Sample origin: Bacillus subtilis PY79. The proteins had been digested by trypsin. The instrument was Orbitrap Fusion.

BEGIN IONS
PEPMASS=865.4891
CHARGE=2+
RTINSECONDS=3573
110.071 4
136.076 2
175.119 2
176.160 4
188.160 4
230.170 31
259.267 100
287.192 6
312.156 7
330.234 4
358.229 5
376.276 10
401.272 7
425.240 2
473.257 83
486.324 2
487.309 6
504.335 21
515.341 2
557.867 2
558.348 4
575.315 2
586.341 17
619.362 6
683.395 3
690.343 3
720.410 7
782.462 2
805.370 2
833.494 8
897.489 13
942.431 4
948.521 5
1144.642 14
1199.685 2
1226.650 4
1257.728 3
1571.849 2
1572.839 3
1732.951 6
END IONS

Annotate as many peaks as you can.
376.276 y1
504.335 y2
619.362 y3
720.410 y4
833.494 y5
948.521 y6
1144.642 y8
1257.728 y9
287.192 b1
358.229 b2
473.257 b3
586.341 b4
683.395 b5
782.462 b6
897.489 b7
1226.650 b10
486.324 y2-H2O
487.309 y2-NH3
330.234 a2
558.348 a4
312.156 int PVD
425.240 int DIPV
230.170 whole tag

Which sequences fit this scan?
* (tmt)-GADIPVDITDQK(tmt)	secure

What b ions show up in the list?
b1, b2, b3, b4, b5, b6, b7 and b10.

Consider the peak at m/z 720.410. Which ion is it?
The peak at m/z 720.410 is y4: the last 4 residues (TDQK), charge 1+.

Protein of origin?
Bifunctional protein PyrR (pyrR, P39765), residues 89 to 100.